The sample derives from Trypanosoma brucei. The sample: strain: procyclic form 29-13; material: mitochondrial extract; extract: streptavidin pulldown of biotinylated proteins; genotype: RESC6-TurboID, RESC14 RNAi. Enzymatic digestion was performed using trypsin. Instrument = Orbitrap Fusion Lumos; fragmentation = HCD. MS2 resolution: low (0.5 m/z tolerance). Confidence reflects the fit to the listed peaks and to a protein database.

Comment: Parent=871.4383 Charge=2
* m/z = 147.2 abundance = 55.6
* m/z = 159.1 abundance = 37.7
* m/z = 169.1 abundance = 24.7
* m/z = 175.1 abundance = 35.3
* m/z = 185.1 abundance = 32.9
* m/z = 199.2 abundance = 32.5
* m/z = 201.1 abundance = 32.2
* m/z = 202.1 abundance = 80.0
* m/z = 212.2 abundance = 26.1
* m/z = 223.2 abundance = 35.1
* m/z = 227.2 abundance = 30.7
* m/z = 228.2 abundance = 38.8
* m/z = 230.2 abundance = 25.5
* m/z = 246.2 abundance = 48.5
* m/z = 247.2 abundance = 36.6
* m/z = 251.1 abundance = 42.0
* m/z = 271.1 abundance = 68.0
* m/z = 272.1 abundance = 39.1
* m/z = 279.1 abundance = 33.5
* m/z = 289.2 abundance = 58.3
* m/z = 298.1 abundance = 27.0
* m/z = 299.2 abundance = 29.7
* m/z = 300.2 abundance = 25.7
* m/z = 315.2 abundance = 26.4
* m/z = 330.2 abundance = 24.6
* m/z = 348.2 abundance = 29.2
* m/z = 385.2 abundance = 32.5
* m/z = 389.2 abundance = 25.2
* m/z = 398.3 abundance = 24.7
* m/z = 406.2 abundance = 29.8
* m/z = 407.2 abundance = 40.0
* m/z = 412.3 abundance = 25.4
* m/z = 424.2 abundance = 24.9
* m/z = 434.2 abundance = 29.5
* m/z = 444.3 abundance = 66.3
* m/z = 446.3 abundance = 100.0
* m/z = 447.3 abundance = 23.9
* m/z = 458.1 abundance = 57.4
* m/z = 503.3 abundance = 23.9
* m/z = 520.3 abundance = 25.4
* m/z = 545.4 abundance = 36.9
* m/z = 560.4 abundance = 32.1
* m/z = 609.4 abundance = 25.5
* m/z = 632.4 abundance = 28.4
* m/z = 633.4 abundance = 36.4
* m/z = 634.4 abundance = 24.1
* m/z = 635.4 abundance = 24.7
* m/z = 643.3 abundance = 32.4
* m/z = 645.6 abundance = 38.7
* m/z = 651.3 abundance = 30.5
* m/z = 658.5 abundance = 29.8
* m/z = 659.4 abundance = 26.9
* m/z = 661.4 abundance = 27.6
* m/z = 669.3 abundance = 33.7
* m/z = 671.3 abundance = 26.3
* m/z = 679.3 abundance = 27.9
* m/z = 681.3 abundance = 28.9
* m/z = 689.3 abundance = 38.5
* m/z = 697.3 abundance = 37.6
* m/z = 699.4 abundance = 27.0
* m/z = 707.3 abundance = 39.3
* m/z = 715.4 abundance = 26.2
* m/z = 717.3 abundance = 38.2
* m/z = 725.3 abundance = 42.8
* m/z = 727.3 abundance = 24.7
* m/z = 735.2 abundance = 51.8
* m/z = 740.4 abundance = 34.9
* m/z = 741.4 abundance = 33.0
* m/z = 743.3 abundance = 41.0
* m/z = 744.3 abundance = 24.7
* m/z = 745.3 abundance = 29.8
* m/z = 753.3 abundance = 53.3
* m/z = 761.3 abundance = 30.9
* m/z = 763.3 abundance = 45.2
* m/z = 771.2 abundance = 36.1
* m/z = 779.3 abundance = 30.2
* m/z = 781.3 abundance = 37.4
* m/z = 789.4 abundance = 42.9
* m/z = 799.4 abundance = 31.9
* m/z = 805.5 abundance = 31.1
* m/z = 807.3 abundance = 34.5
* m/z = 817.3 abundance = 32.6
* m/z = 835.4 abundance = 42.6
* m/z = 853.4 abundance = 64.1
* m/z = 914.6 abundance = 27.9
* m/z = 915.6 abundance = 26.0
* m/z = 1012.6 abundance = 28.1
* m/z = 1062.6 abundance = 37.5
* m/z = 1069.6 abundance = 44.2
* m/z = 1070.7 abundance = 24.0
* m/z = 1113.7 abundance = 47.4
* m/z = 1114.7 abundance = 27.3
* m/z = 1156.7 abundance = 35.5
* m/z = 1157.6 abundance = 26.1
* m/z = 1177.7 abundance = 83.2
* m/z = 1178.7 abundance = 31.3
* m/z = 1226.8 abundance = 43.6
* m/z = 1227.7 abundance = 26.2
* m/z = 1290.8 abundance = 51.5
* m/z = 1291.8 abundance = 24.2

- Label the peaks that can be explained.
  y1 +K (147.2); y2 +V (246.2); y4 +SI (446.3); y5 +V (545.4); y6 +L (658.5); y7 +M[Oxidation] (805.5); y9 +EQ (1062.6); y10 +D (1177.7); y11 +L (1290.8); b2 +SN (202.1); b3 +S (289.2); y2-H2O (228.2); b3-H2O (271.1); b4-H2O (434.2); a4 (424.2); y4 isotope (447.3); y10 isotope (1178.7); y11 isotope (1291.8)

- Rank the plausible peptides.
  SNSYLDEQM[Oxidation]LVSIVK
Probability: 0.99
Alternative assignments: none found

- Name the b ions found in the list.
  b2 and b3.